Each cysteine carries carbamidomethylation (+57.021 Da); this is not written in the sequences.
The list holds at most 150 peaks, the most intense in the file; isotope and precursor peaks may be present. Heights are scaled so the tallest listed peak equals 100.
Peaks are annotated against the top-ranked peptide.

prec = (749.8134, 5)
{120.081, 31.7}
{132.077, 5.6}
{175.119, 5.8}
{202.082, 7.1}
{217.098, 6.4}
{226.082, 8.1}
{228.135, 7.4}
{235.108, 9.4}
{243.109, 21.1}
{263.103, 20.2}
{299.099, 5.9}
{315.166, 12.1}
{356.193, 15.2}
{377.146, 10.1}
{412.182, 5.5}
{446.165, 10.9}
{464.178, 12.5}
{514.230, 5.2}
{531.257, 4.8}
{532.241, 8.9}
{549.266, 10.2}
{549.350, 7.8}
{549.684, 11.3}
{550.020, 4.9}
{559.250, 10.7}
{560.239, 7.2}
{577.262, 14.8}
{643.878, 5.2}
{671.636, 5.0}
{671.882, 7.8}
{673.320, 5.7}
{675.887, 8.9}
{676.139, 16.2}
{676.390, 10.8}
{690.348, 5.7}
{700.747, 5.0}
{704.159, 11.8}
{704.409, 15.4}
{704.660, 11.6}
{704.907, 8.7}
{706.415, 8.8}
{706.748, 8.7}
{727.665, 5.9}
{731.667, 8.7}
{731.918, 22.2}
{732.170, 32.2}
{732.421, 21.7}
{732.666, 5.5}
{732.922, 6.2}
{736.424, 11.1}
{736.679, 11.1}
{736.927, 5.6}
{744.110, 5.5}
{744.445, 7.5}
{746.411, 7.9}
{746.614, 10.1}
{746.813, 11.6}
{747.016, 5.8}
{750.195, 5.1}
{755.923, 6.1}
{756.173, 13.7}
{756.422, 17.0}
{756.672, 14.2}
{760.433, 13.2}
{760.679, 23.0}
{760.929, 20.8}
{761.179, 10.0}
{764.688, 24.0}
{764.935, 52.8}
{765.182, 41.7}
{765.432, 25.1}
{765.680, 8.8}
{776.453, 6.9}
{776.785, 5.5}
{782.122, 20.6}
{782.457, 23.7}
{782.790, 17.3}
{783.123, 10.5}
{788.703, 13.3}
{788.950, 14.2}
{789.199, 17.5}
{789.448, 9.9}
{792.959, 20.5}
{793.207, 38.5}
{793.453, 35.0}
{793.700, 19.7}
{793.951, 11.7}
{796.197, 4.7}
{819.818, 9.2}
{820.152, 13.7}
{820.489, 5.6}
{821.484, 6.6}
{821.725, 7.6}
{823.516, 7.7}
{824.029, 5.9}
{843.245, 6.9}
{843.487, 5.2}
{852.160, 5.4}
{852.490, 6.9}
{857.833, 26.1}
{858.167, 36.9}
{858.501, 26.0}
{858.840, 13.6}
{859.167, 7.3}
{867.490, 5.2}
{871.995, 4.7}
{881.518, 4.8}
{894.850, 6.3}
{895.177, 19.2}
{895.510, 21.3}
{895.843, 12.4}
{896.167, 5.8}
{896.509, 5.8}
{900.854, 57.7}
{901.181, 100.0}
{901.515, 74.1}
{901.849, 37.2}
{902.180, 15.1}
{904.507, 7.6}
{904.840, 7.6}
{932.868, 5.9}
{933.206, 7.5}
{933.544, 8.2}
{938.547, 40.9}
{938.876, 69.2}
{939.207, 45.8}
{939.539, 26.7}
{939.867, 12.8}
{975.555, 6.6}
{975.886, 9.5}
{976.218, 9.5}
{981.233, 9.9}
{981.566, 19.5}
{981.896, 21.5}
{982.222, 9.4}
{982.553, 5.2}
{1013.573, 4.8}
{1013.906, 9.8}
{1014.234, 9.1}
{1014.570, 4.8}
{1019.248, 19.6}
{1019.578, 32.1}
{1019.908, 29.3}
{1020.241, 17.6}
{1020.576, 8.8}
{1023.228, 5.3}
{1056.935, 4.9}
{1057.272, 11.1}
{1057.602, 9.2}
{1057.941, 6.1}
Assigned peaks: F immonium at 120.081 | y1+ at 175.119 | a2+ at 235.108 | b2+ at 263.103 | internal-NSL at 315.166 | internal-INQ at 356.193 | b3+ at 377.146 | b4-H2O+ at 446.165 | b4+ at 464.178 | a5+ at 549.266 | y13+++ at 549.350 | y13+++ M+1 at 549.684 | y13+++ M+2 at 550.020 | b5-H2O+ at 559.250 | b5-NH3+ at 560.239 | b5+ at 577.262 | b6-NH3+ at 673.320 | b6+ at 690.348 | y17+++ at 706.415 | y17+++ M+1 at 706.748 | y18+++ at 744.110 | y18+++ M+1 at 744.445 | p-NH3^5 at 746.411 | p-NH3^5 M+1 at 746.614 | p-NH3^5 M+2 at 746.813 | p-NH3^5 M+3 at 747.016 | y19+++ at 782.122 | y19+++ M+1 at 782.457 | y19+++ M+2 at 782.790 | y19+++ M+3 at 783.123 | y20+++ at 819.818 | y20+++ M+1 at 820.152 | y20+++ M+2 at 820.489 | y13++ at 823.516 | y21+++ at 857.833 | y21+++ M+1 at 858.167 | y21+++ M+2 at 858.501 | y21+++ M+3 at 858.840 | y22+++ at 900.854 | y22+++ M+1 at 901.181 | y22+++ M+2 at 901.515 | y22+++ M+3 at 901.849 | y23+++ at 938.547 | y23+++ M+1 at 938.876 | y23+++ M+2 at 939.207 | y23+++ M+3 at 939.539 | y24+++ at 981.233 | y24+++ M+1 at 981.566 | y24+++ M+2 at 981.896 | y24+++ M+3 at 982.222 | y25+++ at 1019.248 | y25+++ M+1 at 1019.578 | y25+++ M+2 at 1019.908 | y25+++ M+3 at 1020.241 | y26+++ at 1056.935 | y26+++ M+1 at 1057.272 | y26+++ M+2 at 1057.602 | y26+++ M+3 at 1057.941
Proposed peptide: FDNSLINQIENLNIQVEDIRIRAILSTYRKR, probability 99%
Formula: C164H274N50O50; Theoretical neutral mass: 3744.0435 Da; Matched intensity: 51%; Bond coverage: 15 of 30; Protein: Lysyl oxidase homolog 2 (LOXL2, Q9Y4K0); Taxon: Homo sapiens; Residues whose order the peaks leave open: F1-D2, Q15-D18, I19-K30

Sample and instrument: The sample was prepared from Homo sapiens. The peptides result from digestion with trypsin. Fragmentation by HCD.